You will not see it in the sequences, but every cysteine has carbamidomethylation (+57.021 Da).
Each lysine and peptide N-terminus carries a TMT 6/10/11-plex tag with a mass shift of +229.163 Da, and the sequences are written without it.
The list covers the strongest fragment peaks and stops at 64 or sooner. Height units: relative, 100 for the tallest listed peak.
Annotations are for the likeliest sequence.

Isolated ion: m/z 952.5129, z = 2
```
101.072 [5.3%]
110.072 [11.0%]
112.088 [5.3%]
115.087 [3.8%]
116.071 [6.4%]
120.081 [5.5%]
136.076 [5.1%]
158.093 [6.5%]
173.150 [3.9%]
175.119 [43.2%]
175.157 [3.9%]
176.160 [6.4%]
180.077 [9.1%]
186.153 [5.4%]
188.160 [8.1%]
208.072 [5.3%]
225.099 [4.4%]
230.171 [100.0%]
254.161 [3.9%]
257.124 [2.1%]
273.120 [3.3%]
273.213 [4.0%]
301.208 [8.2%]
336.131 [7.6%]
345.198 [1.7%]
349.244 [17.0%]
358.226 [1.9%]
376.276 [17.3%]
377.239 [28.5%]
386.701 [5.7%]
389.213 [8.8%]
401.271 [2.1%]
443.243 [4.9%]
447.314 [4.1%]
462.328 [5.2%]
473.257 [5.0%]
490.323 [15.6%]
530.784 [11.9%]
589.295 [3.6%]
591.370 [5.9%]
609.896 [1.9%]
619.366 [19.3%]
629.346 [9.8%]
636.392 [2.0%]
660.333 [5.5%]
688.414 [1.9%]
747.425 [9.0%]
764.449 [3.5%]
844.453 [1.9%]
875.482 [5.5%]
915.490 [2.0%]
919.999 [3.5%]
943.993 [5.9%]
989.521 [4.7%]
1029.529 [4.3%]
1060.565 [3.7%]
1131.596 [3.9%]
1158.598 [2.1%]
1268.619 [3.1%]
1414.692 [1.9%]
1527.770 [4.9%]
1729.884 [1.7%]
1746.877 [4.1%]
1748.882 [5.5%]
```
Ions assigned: intact tag 230.171, y1+ 175.119, b1+ 377.239, b3+ 619.366, a1+ 349.244, b2+ 490.323, b4+ 747.425, y3+ 389.213, y1-NH3+ 158.093, a3+ 591.370, precursor-NH3++ 943.993, y6+ 660.333, immonium F 120.081, b5+ 875.482, immonium R-NH3 112.088, immonium Q 101.072, a2+ 462.328, y14+ 1527.770, b6+ 989.521, y10+ 1029.529, b8+ 1131.596, b7+ 1060.565, y5+ 589.295, y2-NH3+ 273.120, y12-NH3+ 1268.619, int. QQ 257.124, y9+ 915.490, y13+ 1414.692, y8+ 844.453, b14+ 1729.884
Best match: FLEQQNAALAAEVN[Deamidated]R
Est. probability: 99%
PTMs: deamidation on N14 | Elemental formula: C80[13C]4H135N22[15N]O27 | Explained intensity: 64% | Cleavages seen: 12 of 14 | From protein: Desmin (Des, P31001) | Position in protein: 127-141 | Taxon: Mus musculus | Observed mass: 1903.011 Da | Residues whose order the peaks leave open: A11-E12, V13-N14

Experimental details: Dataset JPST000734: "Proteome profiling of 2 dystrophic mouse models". Origin (species): Mus musculus. Conditions of this sample: strain: C57BL/6 background; material: tibialis anterior muscle; health: mixed: healthy and Duchenne muscular dystrophy models; multiplexed genotypes: wild type, mdx, mdx52 (3 mice each); fraction: IEF fraction 26. Digestion protease: trypsin. The spectra come from Q Exactive, and fragmentation was by HCD.